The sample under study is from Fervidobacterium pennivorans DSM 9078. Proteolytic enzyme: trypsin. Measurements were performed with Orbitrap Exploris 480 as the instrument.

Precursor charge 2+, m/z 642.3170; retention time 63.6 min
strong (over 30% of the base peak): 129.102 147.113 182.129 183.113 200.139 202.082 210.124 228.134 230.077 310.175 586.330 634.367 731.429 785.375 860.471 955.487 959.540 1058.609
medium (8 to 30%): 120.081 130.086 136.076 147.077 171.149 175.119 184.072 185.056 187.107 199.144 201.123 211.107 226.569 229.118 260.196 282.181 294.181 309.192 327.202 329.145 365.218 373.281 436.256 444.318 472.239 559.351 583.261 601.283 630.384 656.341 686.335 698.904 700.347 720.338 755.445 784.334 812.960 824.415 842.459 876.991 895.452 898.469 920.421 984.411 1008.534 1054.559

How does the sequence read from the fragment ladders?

The precursor at m/z 642.3170 with charge 2+ has a neutral mass of 1282.619 Da.

y series, C-terminal residue first, counted from water plus a proton (19.018):
y1 147.113: +128.095 = K
y2 294.181: +147.068 = F
y3 365.218: +71.037 = A
y4 436.256: +71.038 = A
y6 656.341: +220.085 = a mass that would fit G + Y
y7 785.375: +129.034 = E
y8 898.469: +113.094 = L/I
y9 955.487: +57.018 = G
y10 1054.559: +99.072 = V
Last y ion to MH+: 229.07 = a mass that would fit D + N

b ladder (N-terminus first), start = proton (1.007):
b2 230.077: +229.070 = a mass that would fit D + N
b3 329.145: +99.068 = V

So far the sequence reads <229.070>VGLE<220.085>AAFK, with masses in place of the unread parts. I and L are not distinguished.

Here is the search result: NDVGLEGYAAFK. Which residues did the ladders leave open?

ND accounts for the 229.070 gap (calc. 229.070).
GY accounts for the 220.085 gap (calc. 220.085).
Peptide mass: 1282.619 Da (calculated).

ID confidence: 0.99
Peak identities: b2 at 230.077 | y9 at 955.487 | y1-H2O at 129.102 | y1 at 147.113 | a2 at 202.082 | y7 at 785.375 | b3 at 329.145 | immonium Y at 136.076 | y6 at 656.341 | immonium F at 120.081 | y10 at 1054.559 | y1-NH3 at 130.086 | y3 at 365.218 | y2 at 294.181 | y4 at 436.256 | y8 at 898.469